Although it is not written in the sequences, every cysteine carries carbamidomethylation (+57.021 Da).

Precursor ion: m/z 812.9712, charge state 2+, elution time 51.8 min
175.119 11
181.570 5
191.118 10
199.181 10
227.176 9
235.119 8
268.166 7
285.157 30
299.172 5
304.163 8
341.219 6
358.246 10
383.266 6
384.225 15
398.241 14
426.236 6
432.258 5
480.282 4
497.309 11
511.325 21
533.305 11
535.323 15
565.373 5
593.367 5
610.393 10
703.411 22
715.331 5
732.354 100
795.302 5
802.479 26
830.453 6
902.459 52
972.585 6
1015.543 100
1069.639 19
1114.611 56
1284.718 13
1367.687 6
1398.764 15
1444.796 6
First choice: ILNK(ac)VLK(ac)PTTEER
Est. probability: 90%
Elemental formula: C72H125N19O23
Calculated monoisotopic mass: 1623.9196 Da
Share of listed intensity explained: 74%
Bonds covered: 8 of 12
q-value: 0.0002
Species: Saccharomyces cerevisiae
Stretches of unproven order: P8-E11
Peaks accounted for: 175.119 y1 | 304.163 y2 | 732.354 y6 | 902.459 y7 | 1015.543 y8 | 1114.611 y9 | 1284.718 y10 | 1398.764 y11 | 227.176 b2 | 341.219 b3 | 511.325 b4 | 610.393 b5 | 715.331 y6-NH3 | 593.367 b5-NH3 | 199.181 a2 | 268.166 internal K(ac)P | 285.157 internal NK(ac) | 383.266 internal K(ac)VL | 384.225 internal NK(ac)V | 398.241 internal LNK(ac) | 497.309 internal LNK(ac)V

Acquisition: The sample originates from Saccharomyces cerevisiae. Sample conditions: material: cells; medium: medium lacking leucine and uracil. Peptides were produced with trypsin as the protease. Spectra were recorded on Orbitrap Eclipse using HCD fragmentation.